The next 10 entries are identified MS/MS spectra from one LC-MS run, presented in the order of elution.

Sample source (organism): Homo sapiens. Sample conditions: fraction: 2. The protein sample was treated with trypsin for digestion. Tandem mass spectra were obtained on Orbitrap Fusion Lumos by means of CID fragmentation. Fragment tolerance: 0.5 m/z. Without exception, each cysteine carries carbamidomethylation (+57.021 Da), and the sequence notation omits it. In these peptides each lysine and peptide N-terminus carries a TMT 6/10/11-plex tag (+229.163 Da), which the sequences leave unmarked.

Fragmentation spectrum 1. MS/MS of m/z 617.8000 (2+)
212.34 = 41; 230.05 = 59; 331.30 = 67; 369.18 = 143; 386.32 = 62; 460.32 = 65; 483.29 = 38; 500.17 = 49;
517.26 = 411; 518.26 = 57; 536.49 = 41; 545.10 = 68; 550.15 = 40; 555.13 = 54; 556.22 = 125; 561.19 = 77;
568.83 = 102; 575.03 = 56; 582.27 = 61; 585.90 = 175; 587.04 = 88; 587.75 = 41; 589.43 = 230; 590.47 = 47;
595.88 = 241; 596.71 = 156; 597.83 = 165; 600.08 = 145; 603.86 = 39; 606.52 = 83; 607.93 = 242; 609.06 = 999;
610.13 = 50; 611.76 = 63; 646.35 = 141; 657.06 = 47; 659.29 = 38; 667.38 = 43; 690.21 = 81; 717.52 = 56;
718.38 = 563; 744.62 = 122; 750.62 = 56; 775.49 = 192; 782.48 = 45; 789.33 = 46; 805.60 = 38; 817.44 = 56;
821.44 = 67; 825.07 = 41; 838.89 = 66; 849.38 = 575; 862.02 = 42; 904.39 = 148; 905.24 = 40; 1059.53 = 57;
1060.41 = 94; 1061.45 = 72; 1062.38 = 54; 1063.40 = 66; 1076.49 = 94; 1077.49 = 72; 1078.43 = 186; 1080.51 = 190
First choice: TEEEMPNR (confidence 99%)
Calculated mass: 1233.5862 Da
Bonds covered: 6 of 7
Precursor neutral mass: 1233.585 Da
Ion assignments: b(1) (331.30) | y(3)-NH3 (369.18) | y(3) (386.32) | b(2) (460.32) | y(4)-NH3 (500.17) | y(4) (517.26) | y(4) iso1 (518.26) | b(3) (589.43) | b(3) iso1 (590.47) | precursor-H2O²⁺ (609.06) | y(5) (646.35) | b(4) (718.38) | y(6) (775.49) | a(5) (821.44) | b(5) (849.38) | y(7) (904.39) | y(7) iso1 (905.24) | b(7) (1060.41) | b(7) iso1 (1061.45)

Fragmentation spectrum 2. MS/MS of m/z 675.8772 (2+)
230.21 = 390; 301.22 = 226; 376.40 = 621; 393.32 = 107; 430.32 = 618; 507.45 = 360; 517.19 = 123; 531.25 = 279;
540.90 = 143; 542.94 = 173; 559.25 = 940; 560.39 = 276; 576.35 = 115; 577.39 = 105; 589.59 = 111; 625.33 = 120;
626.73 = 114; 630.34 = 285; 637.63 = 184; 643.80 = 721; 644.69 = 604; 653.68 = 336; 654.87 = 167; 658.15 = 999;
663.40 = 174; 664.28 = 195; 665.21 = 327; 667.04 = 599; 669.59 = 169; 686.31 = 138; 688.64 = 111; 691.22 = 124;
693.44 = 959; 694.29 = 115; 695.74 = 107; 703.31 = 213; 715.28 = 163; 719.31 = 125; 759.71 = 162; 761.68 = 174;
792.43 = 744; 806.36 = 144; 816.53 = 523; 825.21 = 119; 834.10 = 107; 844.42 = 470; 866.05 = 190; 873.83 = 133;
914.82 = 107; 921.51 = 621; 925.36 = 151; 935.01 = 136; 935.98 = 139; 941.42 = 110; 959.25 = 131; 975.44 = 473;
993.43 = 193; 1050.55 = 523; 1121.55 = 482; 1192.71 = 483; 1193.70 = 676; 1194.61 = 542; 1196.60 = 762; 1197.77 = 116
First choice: AEEVWMK (confidence 99%)
Calculated mass: 1349.7419 Da
Bonds covered: 6 of 6
Precursor neutral mass: 1349.740 Da
Ion assignments: b(1) (301.22) | y(1) (376.40) | b(2) (430.32) | y(2) (507.45) | a(3) (531.25) | b(3) (559.25) | b(3) iso1 (560.39) | a(4) (630.34) | precursor-H2O²⁺ (667.04) | y(3) (693.44) | y(3) iso1 (694.29) | y(4) (792.43) | b(5) (844.42) | y(5) (921.51) | b(6) (975.44) | y(6) (1050.55)

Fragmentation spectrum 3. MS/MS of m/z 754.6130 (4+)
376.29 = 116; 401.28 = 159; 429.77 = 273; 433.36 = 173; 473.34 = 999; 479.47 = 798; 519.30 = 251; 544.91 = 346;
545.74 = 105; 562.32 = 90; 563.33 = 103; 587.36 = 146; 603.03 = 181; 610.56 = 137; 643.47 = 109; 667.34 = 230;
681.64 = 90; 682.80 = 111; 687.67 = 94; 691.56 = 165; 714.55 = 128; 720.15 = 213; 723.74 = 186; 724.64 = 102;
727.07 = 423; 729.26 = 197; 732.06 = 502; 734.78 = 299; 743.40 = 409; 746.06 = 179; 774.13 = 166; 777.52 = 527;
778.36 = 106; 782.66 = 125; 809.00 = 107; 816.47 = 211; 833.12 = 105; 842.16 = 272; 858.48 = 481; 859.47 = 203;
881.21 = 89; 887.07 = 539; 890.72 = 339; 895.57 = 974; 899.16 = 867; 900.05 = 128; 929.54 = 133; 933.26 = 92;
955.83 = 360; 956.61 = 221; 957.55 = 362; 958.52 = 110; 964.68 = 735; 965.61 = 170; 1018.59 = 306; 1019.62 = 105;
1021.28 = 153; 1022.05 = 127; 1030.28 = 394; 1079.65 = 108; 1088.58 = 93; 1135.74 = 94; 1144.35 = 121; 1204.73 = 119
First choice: SAMPIEVMMNETAQQNM[+15.9949]ENHPVIR (confidence 99%)
Calculated mass: 3014.4285 Da
Bonds covered: 11 of 23
Precursor neutral mass: 3014.423 Da
Ion assignments: b(3) (519.30) | y(9)²⁺ (563.33) | y(16)³⁺ (643.47) | y(11)²⁺ (691.56) | y(12)²⁺ (727.07) | b(5) (729.26) | y(13)²⁺ (777.52) | b(12)²⁺ (782.66) | y(14)²⁺ (842.16) | b(6) (858.48) | b(6) iso1 (859.47) | y(15)²⁺ (899.16) | b(7) (957.55) | b(7) iso1 (958.52) | y(16)²⁺ (964.68) | y(17)²⁺ (1030.28) | y(18)²⁺ (1079.65) | b(8) (1088.58) | y(19)²⁺ (1144.35)

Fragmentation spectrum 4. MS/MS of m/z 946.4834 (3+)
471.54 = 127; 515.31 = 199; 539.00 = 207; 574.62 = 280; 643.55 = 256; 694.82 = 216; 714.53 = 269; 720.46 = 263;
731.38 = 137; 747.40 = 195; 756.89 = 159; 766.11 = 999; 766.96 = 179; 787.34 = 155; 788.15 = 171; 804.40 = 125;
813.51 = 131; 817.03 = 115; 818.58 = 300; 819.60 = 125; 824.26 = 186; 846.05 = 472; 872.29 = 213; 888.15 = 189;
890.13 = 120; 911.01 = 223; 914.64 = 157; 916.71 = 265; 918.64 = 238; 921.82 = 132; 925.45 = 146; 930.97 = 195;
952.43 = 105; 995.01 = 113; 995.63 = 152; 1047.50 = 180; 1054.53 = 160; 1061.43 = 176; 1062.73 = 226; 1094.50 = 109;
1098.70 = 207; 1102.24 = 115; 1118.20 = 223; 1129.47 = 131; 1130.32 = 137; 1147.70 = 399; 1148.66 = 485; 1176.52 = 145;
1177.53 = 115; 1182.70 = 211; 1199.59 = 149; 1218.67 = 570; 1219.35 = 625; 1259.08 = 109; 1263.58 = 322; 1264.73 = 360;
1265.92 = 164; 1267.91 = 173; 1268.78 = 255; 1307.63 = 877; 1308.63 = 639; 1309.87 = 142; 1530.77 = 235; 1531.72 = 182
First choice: GAIYLAEEACPGISDTM[+15.9949]VAQLVQR (confidence 99%)
Calculated mass: 2836.4302 Da
Bonds covered: 13 of 23
Precursor neutral mass: 2836.428 Da
Ion assignments: b(3) (471.54) | y(4) (515.31) | y(5) (643.55) | y(6) (714.53) | b(12)²⁺ (731.38) | b(5) (747.40) | y(14)²⁺ (766.11) | b(13)²⁺ (788.15) | y(7) (813.51) | b(6) (818.58) | b(6) iso1 (819.60) | y(15)²⁺ (846.05) | b(18)²⁺ (1062.73) | b(9) (1147.70) | y(10) (1176.52) | y(10) iso1 (1177.53) | b(21)²⁺ (1218.67) | y(11) (1263.58) | b(10) (1307.63) | b(10) iso1 (1308.63) | y(14) (1530.77) | y(14) iso1 (1531.72)

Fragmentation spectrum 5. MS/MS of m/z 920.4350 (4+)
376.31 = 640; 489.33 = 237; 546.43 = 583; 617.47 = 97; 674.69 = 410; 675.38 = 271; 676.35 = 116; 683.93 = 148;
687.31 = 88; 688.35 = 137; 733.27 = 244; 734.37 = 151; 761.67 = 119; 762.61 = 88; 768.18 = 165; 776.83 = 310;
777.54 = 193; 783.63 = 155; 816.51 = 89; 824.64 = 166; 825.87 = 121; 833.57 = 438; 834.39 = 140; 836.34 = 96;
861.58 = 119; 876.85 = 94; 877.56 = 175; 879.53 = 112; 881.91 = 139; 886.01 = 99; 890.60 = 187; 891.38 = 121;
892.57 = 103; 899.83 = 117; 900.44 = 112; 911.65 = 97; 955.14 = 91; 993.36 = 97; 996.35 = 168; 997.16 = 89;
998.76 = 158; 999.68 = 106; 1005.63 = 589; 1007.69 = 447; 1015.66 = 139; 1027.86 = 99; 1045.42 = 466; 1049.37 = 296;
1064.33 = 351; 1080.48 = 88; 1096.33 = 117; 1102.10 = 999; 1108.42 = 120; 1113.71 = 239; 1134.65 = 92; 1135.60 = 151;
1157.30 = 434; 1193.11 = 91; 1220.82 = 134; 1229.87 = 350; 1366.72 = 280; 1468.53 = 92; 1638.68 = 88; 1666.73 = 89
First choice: WAYNNSDGGTAWISQESFDVDETDSGAGLK (confidence 90%)
Calculated mass: 3677.7164 Da
Bonds covered: 14 of 29
Precursor neutral mass: 3677.711 Da
Ion assignments: y(1) (376.31) | y(2) (489.33) | y(3) (546.43) | y(4) (617.47) | y(5) (674.69) | y(6) (761.67) | b(13)²⁺ (833.57) | y(15)²⁺ (899.83) | y(16)-H2O²⁺ (955.14) | b(16)²⁺ (1005.63) | y(17)²⁺ (1007.69) | b(17)²⁺ (1049.37) | y(18)²⁺ (1064.33) | b(7) (1080.48) | b(18)-H2O²⁺ (1113.71) | y(19)²⁺ (1157.30) | b(20)-H2O²⁺ (1220.82) | b(20)²⁺ (1229.87) | b(11) (1366.72)

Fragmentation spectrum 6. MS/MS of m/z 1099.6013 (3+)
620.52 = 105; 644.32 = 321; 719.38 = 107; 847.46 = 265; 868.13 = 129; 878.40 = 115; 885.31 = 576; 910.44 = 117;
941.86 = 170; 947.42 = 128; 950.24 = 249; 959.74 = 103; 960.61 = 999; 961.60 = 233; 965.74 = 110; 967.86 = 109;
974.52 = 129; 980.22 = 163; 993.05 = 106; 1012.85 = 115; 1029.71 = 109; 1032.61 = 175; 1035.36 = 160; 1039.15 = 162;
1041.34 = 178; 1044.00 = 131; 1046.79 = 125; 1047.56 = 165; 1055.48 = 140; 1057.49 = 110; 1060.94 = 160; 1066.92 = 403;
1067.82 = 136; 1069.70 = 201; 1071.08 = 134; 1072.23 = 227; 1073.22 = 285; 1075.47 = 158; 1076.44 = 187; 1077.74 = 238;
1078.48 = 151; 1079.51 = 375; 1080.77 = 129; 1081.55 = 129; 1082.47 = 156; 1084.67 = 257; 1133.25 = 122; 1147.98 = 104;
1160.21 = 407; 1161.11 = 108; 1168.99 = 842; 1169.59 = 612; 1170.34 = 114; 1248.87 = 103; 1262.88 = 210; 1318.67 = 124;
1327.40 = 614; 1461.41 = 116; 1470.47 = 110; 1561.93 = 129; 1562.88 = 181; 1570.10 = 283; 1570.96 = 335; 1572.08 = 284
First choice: EVADEVTRPRPSGEEVLQDIQVMLK (confidence 90%)
Calculated mass: 3295.7852 Da
Bonds covered: 10 of 24
Precursor neutral mass: 3295.782 Da
Ion assignments: y(3) (620.52) | b(4) (644.32) | y(4) (719.38) | y(5) (847.46) | b(14)-H2O²⁺ (868.13) | y(21)³⁺ (885.31) | y(23)³⁺ (947.42) | y(6) (960.61) | y(6) iso1 (961.60) | b(17)²⁺ (1047.56) | y(7) (1075.47) | y(17)²⁺ (1084.67) | b(19)-H2O²⁺ (1160.21) | b(19)²⁺ (1168.99) | y(20)²⁺ (1262.88) | y(21)²⁺ (1327.40)

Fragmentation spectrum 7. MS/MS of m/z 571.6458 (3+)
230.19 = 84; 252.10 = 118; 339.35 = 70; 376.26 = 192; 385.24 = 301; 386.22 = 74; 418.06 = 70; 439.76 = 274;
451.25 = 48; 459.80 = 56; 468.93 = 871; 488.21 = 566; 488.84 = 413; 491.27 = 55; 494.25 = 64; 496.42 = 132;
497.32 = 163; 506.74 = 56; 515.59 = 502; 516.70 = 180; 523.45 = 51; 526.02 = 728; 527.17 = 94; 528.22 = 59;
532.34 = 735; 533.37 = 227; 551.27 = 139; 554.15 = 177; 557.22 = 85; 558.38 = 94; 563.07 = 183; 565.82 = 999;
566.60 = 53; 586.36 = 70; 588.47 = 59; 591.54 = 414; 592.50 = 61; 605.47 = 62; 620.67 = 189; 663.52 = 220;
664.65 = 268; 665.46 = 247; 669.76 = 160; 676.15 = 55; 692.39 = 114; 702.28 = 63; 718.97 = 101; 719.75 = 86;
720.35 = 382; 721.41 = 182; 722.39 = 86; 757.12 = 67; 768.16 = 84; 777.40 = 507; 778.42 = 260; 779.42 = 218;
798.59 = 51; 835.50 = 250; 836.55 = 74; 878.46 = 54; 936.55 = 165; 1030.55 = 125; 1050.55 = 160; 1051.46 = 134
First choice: YTLDLTGGMFPLR (confidence 99%)
Calculated mass: 1711.9170 Da
Bonds covered: 9 of 12
Precursor neutral mass: 1711.916 Da
Ion assignments: y(3) (385.24) | y(3) iso1 (386.22) | y(8)²⁺ (439.76) | b(6)-H2O²⁺ (459.80) | b(6)²⁺ (468.93) | b(7)-H2O²⁺ (488.21) | b(2) (494.25) | y(9)²⁺ (496.42) | b(7)²⁺ (497.32) | b(8)²⁺ (526.02) | y(4) (532.34) | y(4) iso1 (533.37) | y(10)²⁺ (554.15) | precursor-H2O³⁺ (565.82) | b(9)²⁺ (591.54) | y(6) (720.35) | y(6) iso1 (721.41) | y(7) (777.40) | y(7) iso1 (778.42) | b(5) (835.50) | b(5) iso1 (836.55) | y(8) (878.46) | b(6) (936.55) | b(8) (1050.55) | b(8) iso1 (1051.46)

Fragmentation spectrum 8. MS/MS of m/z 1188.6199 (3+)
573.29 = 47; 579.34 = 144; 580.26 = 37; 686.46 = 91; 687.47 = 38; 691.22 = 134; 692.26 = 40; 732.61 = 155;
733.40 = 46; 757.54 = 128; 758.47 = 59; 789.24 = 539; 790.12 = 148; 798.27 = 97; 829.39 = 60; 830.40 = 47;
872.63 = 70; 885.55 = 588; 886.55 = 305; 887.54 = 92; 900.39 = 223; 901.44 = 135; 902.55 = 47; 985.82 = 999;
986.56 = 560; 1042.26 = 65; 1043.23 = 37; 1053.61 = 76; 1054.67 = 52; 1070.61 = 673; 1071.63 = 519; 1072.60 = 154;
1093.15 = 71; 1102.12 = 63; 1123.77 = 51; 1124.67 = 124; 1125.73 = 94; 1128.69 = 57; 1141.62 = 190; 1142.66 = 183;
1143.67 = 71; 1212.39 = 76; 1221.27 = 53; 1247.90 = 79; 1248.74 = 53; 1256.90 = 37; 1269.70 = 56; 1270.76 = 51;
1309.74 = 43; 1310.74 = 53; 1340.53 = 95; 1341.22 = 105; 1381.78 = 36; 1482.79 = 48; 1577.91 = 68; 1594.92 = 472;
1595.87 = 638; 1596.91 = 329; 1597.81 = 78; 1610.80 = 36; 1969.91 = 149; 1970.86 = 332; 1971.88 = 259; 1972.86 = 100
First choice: ETLLAQPAAGQATIPEWCQGAAPSGLEGELLR (confidence 99%)
Calculated mass: 3562.8293 Da
Bonds covered: 14 of 31
Precursor neutral mass: 3562.838 Da
Ion assignments: b(3) (573.29) | b(4) (686.46) | b(4) iso1 (687.47) | b(5) (757.54) | b(5) iso1 (758.47) | b(14)²⁺ (798.27) | y(7) (829.39) | y(16)²⁺ (872.63) | b(6) (885.55) | y(8) (886.55) | y(8) iso1 (887.54) | y(18)²⁺ (985.82) | y(19)²⁺ (1042.26) | y(10) (1070.61) | y(10) iso1 (1071.63) | b(9) (1124.67) | b(9) iso1 (1125.73) | y(11) (1141.62) | y(13) (1269.70) | y(13) iso1 (1270.76) | b(11) (1309.74) | y(26)²⁺ (1340.53) | b(14)-NH3 (1577.91) | b(14) (1594.92) | y(18) (1969.91)

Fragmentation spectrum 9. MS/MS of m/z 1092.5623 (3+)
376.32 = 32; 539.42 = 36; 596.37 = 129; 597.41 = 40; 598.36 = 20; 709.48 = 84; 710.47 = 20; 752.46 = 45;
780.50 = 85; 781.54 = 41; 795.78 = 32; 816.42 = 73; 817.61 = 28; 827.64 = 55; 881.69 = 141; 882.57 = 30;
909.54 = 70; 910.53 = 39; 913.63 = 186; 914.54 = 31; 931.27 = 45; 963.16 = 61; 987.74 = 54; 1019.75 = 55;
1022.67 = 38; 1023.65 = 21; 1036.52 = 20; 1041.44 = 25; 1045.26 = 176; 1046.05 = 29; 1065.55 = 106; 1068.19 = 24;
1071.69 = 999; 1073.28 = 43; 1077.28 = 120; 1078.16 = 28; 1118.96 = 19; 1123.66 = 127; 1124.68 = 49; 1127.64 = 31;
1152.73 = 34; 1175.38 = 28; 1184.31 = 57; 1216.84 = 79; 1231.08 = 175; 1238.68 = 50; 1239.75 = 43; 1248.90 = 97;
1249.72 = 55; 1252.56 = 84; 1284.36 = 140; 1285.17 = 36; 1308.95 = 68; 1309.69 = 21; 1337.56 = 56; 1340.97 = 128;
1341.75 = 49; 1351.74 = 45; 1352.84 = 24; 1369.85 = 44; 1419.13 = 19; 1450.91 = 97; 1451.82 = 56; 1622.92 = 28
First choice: M[+15.9949]RGPEPGPQPTMEGDVLDTLEALGYK (confidence 85%); alternatively MRGPEPGPQPTM[+15.9949]EGDVLDTLEALGYK (confidence 10%)
Calculated mass: 3274.6619 Da
Bonds covered: 12 of 25
Precursor neutral mass: 3274.665 Da
Ion assignments (best match): y(1) (376.32) | y(2) (539.42) | y(3) (596.37) | y(3) iso1 (597.41) | y(4) (709.48) | y(4) iso1 (710.47) | y(5) (780.50) | y(5) iso1 (781.54) | b(5) (816.42) | b(5) iso1 (817.61) | b(13)²⁺ (827.64) | y(6) (909.54) | y(6) iso1 (910.53) | b(15)²⁺ or b(6) (913.63) | b(16)²⁺ (963.16) | b(17)²⁺ (1019.75) | y(7) (1022.67) | y(7) iso1 (1023.65) | b(18)²⁺ (1077.28) | y(8) (1123.66) | y(8) iso1 (1124.68) | b(19)²⁺ (1127.64) | b(20)²⁺ (1184.31) | y(21)²⁺ (1231.08) | y(9) (1238.68) | b(21)²⁺ (1248.90) | b(22)²⁺ (1284.36) | b(23)²⁺ (1340.97) | y(10) (1351.74) | y(10) iso1 (1352.84) | y(11) or b(25)²⁺ (1450.91) | y(13) (1622.92)

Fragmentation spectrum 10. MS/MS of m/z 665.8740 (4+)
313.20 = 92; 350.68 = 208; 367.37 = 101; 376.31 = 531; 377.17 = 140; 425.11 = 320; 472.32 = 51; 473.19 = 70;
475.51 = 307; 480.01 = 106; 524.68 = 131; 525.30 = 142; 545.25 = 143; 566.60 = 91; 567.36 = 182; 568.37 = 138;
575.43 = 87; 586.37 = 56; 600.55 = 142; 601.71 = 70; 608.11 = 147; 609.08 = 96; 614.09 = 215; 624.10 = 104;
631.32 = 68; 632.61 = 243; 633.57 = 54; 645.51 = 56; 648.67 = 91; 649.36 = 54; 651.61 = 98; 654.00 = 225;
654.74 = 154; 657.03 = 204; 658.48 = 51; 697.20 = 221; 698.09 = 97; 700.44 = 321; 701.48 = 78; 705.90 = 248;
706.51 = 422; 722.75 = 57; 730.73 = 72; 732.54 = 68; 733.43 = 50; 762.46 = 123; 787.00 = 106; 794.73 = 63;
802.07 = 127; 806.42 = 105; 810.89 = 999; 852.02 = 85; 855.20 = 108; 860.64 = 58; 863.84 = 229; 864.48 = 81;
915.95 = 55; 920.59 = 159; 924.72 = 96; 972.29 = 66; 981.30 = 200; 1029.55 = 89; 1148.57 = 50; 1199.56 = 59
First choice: IMALGNEDGSIEIFQIPNLK (confidence 90%)
Calculated mass: 2659.4661 Da
Bonds covered: 11 of 19
Precursor neutral mass: 2659.467 Da
Ion assignments: y(4)²⁺ (350.68) | y(1) (376.31) | y(1) iso1 (377.17) | y(2)-NH3 (472.32) | b(3) (545.25) | y(3)-NH3 (586.37) | b(10)-H2O²⁺ (600.55) | b(4) (658.48) | y(4) (700.44) | y(4) iso1 (701.48) | y(10)²⁺ (722.75) | b(13)²⁺ (787.00) | y(12)²⁺ (794.73) | y(13)²⁺ (852.02) | b(14)²⁺ (860.64) | b(15)²⁺ (924.72) | b(16)²⁺ (981.30) | b(17)²⁺ (1029.55) | b(10)-H2O (1199.56)